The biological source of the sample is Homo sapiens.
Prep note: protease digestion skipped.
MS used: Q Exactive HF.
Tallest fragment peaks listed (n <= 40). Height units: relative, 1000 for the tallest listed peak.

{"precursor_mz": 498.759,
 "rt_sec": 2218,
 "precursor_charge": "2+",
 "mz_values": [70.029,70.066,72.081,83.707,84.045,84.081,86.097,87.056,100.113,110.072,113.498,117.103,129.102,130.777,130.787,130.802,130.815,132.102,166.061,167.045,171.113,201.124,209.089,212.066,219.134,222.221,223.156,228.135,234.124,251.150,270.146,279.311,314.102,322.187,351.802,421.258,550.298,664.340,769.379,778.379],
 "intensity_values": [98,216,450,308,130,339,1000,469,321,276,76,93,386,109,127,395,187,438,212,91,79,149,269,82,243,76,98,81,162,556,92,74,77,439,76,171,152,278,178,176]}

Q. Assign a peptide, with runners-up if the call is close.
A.
#1 IHAVENNSL (confidence 99%)

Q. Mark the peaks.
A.
ion	m/z
y1	132.102
y2	219.134
b2	251.150
b3	322.187
b4	421.258
b5	550.298
b6	664.340
b7	778.379
y2-18	201.124
a2	223.156
AV internal	171.113
V immonium	72.081
E-18 immonium	84.045
L/I immonium	86.097
N immonium	87.056
H immonium	110.072

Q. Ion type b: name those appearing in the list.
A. b2, b3, b4, b5, b6 and b7.

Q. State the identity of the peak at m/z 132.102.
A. Assignment for m/z 132.102: y1, i.e. the last residue (L), charge 1+.

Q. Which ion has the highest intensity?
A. The identity of the m/z 86.097 peak is L/I immonium: the immonium ion of leucine or isoleucine.